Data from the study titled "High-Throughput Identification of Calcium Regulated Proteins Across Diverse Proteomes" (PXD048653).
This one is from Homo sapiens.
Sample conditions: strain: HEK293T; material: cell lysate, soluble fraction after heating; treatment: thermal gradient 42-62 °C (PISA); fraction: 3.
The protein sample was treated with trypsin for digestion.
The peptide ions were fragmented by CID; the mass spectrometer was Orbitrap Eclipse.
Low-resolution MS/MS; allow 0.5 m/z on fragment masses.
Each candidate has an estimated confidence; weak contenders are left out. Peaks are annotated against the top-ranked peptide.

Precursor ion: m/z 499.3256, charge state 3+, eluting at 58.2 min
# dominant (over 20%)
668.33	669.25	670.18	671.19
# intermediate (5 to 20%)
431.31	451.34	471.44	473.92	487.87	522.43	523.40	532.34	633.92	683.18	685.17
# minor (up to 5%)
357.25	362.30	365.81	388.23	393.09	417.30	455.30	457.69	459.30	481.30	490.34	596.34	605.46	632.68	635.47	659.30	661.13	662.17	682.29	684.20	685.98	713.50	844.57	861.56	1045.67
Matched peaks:
m/z 451.34: y1
m/z 522.43: y2
m/z 635.47: y3
m/z 861.56: b5
m/z 431.31: b5++
m/z 487.87: b6++
m/z 1045.67: b7
m/z 713.50: b4-NH3
m/z 844.57: b5-NH3
Proposed sequence: (tmtpro)-RIVGMIAK(tmtpro) (prob. 0.90)
Monoisotopic mass: 1494.9565 Da
Precursor error: -1.0 ppm
Intensity explained: 14%
Backbone bonds with an ion: 3 of 7
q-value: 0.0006
Source protein: AP-3 complex subunit beta-1 (AP3B1, O00203)
Taxon: Homo sapiens
Stretches of unproven order: R1-M5